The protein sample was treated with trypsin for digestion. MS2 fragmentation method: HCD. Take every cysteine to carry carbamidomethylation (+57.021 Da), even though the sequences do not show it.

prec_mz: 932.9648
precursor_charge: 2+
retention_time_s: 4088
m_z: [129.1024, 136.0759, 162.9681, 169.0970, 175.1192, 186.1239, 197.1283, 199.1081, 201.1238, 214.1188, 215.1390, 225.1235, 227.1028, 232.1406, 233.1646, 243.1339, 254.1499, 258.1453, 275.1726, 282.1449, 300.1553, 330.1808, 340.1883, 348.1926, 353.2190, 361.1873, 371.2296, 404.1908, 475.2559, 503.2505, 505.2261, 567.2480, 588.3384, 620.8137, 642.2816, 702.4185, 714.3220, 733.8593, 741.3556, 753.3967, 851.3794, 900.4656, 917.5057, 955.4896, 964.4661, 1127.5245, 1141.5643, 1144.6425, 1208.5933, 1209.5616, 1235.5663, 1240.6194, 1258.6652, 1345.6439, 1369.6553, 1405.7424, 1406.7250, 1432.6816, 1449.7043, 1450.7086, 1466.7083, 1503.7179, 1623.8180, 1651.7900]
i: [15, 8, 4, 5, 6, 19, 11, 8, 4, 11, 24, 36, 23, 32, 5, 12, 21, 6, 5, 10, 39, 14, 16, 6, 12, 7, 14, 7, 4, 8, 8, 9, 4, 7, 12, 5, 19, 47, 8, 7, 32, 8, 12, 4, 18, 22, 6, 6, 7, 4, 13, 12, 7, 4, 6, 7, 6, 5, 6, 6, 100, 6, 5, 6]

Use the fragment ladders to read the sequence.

Neutral mass 1863.915 Da (precursor m/z 932.9648, 2+).

Starting from water plus a proton (19.018), the y series reads from the C-terminus:
y1 175.1192: +156.1014 = R
y2 232.1406: +57.0214 = G
y4 404.1908: +172.0502 = tentatively D + G, order unknown
y5 567.2480: +163.0572 = Y
y6 714.3220: +147.0740 = F
y7 851.3794: +137.0574 = H
y8 964.4661: +113.0867 = L/I
y9 1127.5245: +163.0584 = Y
y10 1240.6194: +113.0949 = L/I
y11 1369.6553: +129.0359 = E
y12 1466.7083: +97.0530 = P
From the end of the y ladder to the whole peptide (MH+): 398.21 = a stretch that the mass alone does not identify

b ions read from the N-terminal end; the starting point is a proton (1.007):
b2 243.1339: +242.1266 = tentatively E + L/I, or K + N, order unknown
b3 300.1553: +57.0214 = G

Between the cleavages of b 300.1553 and y 1466.7083, by the precursor mass: 99.07 = V

These singly charged ions give only part of the sequence: <242.1266>GVPELYLHFY<172.0502>GR. Leu and Ile weigh the same, so both are written L.

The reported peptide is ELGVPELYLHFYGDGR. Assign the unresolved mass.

Gap 242.1266 -> EL (242.127)
Gap 172.0502 -> GD (172.048)
The whole peptide comes to 1863.916 Da, against 1863.915 measured.

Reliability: confident
Ion assignments: 136.0759 = immonium Y | 175.1192 = y1 | 197.1283 = int(VP) | 199.1081 = int(PE-CO) | 215.1390 = a2 | 225.1235 = b2-H2O | 227.1028 = int(PE) | 232.1406 = y2 | 243.1339 = b2 | 254.1499 = int(GVP) | 282.1449 = b3-H2O | 300.1553 = b3 | 340.1883 = int(PEL) | 404.1908 = y4 | 503.2505 = int(PELY) | 567.2480 = y5 | 620.8137 = y10^2 | 714.3220 = y6 | 733.8593 = y12^2 | 753.3967 = int(PELYLH) | 851.3794 = y7 | 964.4661 = y8 | 1127.5245 = y9 | 1240.6194 = y10 | 1369.6553 = y11 | 1466.7083 = y12